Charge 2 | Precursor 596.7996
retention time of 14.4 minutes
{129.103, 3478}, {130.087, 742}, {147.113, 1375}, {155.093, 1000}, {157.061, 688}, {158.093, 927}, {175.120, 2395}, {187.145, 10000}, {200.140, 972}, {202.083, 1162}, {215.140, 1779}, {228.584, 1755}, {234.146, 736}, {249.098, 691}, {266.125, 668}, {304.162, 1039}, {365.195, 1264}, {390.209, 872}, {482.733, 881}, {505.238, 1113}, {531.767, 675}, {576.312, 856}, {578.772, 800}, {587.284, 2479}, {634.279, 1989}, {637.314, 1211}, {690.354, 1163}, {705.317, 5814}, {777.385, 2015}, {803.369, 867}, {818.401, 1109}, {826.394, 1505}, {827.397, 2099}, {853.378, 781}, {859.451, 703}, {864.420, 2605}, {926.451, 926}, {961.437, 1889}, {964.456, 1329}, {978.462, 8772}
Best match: TINSSNSVTNR (prob. 99%)
Molecular formula: C46H81N17O20
Theoretical neutral mass: 1191.5844 Da
Precursor mass error: +0.2 ppm
Intensity explained: 47%
Bonds covered: 7 of 10
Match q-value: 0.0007
Species: Homo sapiens
Measured neutral mass: 1191.585 Da
Stretches of unproven order: T1-I2, S7-V8, T9-N10
Matched peaks:
a2	187.145
y9	978.462
y8	864.420
y1	175.120
y7	777.385
y9-NH3	961.437
b2	215.140
y6	690.354
internal-NS	202.083
y1-NH3	158.093
y3	390.209
y5	576.312

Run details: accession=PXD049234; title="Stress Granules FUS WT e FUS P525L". organism=Homo sapiens. Conditions of this sample: material: stress granule immunoprecipitate; genotype: FUS wild type; treatment: anti-GFP pull-down (GFP-G3BP1); stress: sodium arsenite 0.5 mM. Digestion protease: trypsin. The instrument was Orbitrap Exploris 480, and the fragmentation method was HCD.